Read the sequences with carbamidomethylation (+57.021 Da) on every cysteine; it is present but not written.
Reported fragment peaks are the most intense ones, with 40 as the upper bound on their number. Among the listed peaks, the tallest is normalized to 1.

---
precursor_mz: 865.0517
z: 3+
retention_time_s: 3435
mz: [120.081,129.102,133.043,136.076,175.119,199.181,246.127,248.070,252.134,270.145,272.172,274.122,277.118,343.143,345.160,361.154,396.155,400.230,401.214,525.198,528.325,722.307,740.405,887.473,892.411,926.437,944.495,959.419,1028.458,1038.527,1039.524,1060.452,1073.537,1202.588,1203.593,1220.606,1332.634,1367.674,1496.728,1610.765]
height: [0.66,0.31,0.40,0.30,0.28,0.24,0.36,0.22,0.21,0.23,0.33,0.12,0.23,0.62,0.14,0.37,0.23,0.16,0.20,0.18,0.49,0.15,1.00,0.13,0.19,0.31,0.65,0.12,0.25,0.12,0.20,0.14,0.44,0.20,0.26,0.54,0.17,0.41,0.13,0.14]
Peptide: LSCIAMM[Oxidation]CNEFFEGFPDKQPR
How sure: 90%
Next best: LSCIAM[Oxidation]MCNEFFEGFPDKQPR 5%
The peaks do not settle the modification site.
Formula: C112H169N29O34S4 | Calculated monoisotopic mass: 2592.1270 Da | Error: +2.4 ppm | Intensity explained: 74% | Protein match: Protein S100-A4 (S100A4, P26447) | Neutral mass: 2592.133 Da | Order not fixed by the main ion series: L1-C3, A5-M6, M7-C8, P16-D17
Fragment annotation for the first candidate: 740.405 (y6), 120.081 (F immonium), 944.495 (y8), 343.143 (b3-H2O), 1220.606 (y10), 528.325 (y4), 1073.537 (y9), 1367.674 (y11), 133.043 (C(cam) immonium), 361.154 (b3), 246.127 (internal CI-CO), 272.172 (y2), 175.119 (y1), 1203.593 (y10-H2O M+1), 1028.458 (y17-CH4SO++), 277.118 (internal EF), 248.070 (internal SC), 1202.588 (y10-H2O), 400.230 (y3), 1610.765 (y13), 345.160 (internal CIA), 1060.452 (y17++), 1496.728 (y12), 887.473 (y7), 959.419 (y15++), 274.122 (internal CI)

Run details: Organism: Homo sapiens. Conditions of this sample: clinical group: histologically normal; time: adult; material: natural killer cells; extract: basic reversed-phase peptide fractionation; method: basic reversed-phase fractionation, LTQ Orbitrap Elite; fraction: 26. The method of fragmentation was HCD.